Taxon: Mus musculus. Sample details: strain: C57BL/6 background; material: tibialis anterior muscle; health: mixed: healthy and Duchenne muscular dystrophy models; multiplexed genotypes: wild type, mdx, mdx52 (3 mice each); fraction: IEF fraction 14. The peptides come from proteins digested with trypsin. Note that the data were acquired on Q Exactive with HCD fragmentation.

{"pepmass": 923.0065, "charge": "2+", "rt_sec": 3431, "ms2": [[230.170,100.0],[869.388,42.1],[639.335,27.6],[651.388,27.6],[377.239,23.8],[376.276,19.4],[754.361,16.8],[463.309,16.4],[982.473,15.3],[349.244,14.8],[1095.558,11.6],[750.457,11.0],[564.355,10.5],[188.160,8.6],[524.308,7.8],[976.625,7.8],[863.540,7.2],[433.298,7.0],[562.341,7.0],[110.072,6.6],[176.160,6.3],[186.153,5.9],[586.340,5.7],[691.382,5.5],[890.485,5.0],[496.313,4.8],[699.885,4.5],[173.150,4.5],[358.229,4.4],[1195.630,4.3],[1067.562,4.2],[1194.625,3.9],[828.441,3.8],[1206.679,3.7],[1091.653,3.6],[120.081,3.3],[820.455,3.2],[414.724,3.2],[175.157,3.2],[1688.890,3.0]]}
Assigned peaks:
imm(F) 120.08
intact tag 230.17
a1 349.24
y1 376.28
b1 377.24
y2 463.31
a2 496.31
b2 524.31
y3 564.36
b3 639.34
y4 651.39
y5 750.46
b4 754.36
y6 863.54
b5 869.39
y7 976.63
b6 982.47
a7 1067.56
y8 1091.65
b7 1095.56
b8 1194.63
b8+i 1195.63
y9 1206.68
Match: (+229.16)-FFDDDLLVSTSK(+229.16), 99%
Elemental formula: C79[13C]8H135N15[15N]2O26 | Theoretical neutral mass: 1843.9973 Da | Error: +0.6 ppm | Bond coverage: 11 of 11 | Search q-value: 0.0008 | Observed mass: 1843.998 Da | Residues the ladder does not order: none